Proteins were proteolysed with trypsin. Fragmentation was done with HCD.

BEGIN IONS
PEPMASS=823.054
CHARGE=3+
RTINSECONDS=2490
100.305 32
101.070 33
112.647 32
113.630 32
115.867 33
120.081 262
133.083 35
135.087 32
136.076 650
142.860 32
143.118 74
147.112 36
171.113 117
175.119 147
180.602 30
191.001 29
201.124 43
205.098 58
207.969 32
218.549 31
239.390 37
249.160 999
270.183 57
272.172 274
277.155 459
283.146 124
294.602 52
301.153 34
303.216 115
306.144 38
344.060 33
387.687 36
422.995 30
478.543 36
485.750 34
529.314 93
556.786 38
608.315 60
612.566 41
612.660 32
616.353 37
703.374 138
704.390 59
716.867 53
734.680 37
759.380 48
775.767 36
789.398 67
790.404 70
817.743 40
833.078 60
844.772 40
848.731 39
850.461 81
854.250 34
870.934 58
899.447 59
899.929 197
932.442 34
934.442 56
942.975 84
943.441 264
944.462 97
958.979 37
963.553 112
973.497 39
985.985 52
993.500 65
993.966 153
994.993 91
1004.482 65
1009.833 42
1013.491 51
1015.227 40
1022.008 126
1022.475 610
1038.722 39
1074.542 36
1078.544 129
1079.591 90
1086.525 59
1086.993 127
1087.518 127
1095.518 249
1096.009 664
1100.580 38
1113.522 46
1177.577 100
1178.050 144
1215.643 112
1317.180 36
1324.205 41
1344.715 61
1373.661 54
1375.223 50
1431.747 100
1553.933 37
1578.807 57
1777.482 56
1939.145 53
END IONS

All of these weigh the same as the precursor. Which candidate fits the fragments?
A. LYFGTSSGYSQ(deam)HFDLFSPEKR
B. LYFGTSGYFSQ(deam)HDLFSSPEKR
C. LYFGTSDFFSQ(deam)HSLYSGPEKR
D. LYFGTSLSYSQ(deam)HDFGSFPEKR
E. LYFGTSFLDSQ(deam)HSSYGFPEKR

The answer is LYFGTSGYFSQ(deam)HDLFSSPEKR, option B. Matched b and y ions by option: 10 for A, 13 for B, 9 for C, 9 for D and 9 for E.

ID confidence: firm, 99%
Identified fragments:
y1 175.119
y2 303.216
y4 529.314
y5 616.353
y6 703.374
y9 1078.544
y10++ 608.315
y15++ 899.929
y16++ 943.441
y17++ 993.966
y18++ 1022.475
y19++ 1096.009
b2 277.155
y16-H2O++ 934.442
y19-H2O++ 1086.993
a2 249.160
int(FG) 205.098
int(FGT) 306.144
immonium F 120.081
immonium Y 136.076